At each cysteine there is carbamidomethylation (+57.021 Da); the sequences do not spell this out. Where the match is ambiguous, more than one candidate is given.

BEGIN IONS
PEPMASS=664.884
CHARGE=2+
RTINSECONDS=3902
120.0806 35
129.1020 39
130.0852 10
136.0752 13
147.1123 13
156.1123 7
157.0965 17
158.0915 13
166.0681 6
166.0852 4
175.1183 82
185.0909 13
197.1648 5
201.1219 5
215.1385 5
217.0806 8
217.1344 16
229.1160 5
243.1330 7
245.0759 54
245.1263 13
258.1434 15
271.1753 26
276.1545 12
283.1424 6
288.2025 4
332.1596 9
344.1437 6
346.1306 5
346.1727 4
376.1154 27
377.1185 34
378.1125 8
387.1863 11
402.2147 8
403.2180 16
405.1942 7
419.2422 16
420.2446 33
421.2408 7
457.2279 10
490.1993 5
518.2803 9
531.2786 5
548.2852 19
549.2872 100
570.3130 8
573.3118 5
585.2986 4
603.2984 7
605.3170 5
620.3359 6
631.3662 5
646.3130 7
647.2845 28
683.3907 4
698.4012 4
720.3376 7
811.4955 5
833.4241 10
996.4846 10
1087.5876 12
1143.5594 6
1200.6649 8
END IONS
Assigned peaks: 147.1123 y_1 | 276.1545 y_2 | 405.1942 y_3 | 518.2803 y_4 | 631.3662 y_5 | 1087.5876 y_9 | 1200.6649 y_10 | 698.4012 b_6 | 811.4955 b_7 | 129.1020 y_1-H2O | 130.0852 y_1-NH3 | 258.1434 y_2-H2O | 387.1863 y_3-H2O
Potential peptides: {"KLDVEIILEEK": 0.90}
PTMs: none
Calculated monoisotopic mass: 1327.7599 Da
Backbone bonds with an ion: 7 of 10
Source protein: mRNA cap guanine-N(7) methyltransferase (Rnmt, Q9D0L8)
Residues: 70-80
Neutral mass: 1327.753 Da
Stretches of unproven order: D3-I6

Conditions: The sample under study is from Mus musculus. Conditions of this sample: material: male germ cells; fraction: fraction 1. The proteins underwent trypsin digestion. Peptides were fragmented with HCD and the spectra were recorded on Q Exactive HF.